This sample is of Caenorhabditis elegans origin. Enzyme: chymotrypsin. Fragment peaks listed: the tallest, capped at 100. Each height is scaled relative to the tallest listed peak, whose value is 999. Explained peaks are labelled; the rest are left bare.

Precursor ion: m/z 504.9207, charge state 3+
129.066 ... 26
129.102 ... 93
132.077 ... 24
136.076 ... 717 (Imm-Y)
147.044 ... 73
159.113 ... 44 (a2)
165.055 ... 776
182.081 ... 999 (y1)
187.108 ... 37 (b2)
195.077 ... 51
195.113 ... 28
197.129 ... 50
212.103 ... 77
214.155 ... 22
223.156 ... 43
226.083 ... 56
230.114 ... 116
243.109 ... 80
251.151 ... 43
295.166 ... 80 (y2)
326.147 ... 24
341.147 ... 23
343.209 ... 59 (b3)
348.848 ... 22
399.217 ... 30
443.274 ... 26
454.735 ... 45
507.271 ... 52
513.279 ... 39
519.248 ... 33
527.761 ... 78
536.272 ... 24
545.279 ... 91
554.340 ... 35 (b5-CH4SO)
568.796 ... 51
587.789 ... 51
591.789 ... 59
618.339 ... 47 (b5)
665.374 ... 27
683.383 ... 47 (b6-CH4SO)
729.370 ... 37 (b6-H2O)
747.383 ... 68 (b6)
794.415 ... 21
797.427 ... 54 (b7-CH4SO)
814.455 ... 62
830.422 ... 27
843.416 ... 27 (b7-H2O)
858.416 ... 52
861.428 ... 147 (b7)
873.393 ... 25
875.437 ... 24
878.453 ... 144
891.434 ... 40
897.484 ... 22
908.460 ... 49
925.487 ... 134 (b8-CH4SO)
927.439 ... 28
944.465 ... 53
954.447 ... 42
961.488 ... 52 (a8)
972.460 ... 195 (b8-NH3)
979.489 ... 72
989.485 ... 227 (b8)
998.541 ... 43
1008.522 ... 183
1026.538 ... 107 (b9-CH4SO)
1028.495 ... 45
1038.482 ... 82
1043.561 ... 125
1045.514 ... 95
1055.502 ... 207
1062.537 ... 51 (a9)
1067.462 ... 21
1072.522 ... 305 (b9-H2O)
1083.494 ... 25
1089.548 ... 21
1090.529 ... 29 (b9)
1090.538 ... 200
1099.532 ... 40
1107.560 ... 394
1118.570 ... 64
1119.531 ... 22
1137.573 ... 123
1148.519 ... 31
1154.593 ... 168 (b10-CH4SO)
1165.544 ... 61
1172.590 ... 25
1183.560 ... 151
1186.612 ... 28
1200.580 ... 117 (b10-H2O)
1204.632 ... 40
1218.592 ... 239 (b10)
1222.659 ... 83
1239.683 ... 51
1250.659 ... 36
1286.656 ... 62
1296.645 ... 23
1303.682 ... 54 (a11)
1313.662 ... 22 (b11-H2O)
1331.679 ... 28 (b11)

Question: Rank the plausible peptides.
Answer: VSRM(ox)KENQTQIY
Match confidence: confident

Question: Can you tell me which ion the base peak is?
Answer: Identity of m/z 182.081: y1 - the last residue (Y), charge 1+.

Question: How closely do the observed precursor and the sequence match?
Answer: The mass error is 0.0 ppm, as the calculated m/z is 504.9207.

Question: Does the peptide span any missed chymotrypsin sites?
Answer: There are none.

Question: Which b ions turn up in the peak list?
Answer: b2, b3, b5, b6, b7, b8, b9, b10 and b11.